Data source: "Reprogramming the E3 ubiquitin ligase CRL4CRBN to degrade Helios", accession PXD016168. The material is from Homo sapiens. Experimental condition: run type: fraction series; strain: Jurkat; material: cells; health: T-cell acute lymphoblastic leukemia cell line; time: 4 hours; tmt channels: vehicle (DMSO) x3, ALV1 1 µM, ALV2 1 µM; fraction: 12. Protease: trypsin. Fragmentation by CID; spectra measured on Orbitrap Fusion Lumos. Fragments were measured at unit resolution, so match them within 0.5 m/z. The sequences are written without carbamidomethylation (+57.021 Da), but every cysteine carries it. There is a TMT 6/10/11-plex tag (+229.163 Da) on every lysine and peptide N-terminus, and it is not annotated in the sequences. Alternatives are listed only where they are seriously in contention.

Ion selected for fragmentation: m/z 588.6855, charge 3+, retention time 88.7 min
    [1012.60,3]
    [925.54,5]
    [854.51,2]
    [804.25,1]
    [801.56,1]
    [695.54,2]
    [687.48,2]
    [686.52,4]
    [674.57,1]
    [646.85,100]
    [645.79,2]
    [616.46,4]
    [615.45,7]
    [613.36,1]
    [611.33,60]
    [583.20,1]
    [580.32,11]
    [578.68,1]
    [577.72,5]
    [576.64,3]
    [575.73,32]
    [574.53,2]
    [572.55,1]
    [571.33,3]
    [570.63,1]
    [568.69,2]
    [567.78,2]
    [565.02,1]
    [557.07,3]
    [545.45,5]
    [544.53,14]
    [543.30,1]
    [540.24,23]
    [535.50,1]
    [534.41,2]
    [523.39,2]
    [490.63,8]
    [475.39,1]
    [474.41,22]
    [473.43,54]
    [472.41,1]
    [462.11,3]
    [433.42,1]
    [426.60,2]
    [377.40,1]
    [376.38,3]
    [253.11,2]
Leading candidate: DPPGVGVAGVAAAPK
Estimated confidence: 0.99
Also possible: -
Modifications: only the fixed ones
Cleavages seen: 8 of 14
From protein: Tyrosine-protein kinase ABL2 (ABL2, P42684)
Taxon: Homo sapiens
Measured neutral mass: 1763.035 Da
Order not fixed by the main ion series: D1-G6, V7-A8
Fragment ions:
376.38 → y1
462.11 → b8(2+)
473.43 → y2
474.41 → y2+i
490.63 → b9(2+)
540.24 → b10(2+)
544.53 → y3
545.45 → y3+i
575.73 → b11(2+)
611.33 → b12(2+)
615.45 → y4
646.85 → b13(2+)
686.52 → y5
687.48 → y5+i
1012.60 → y9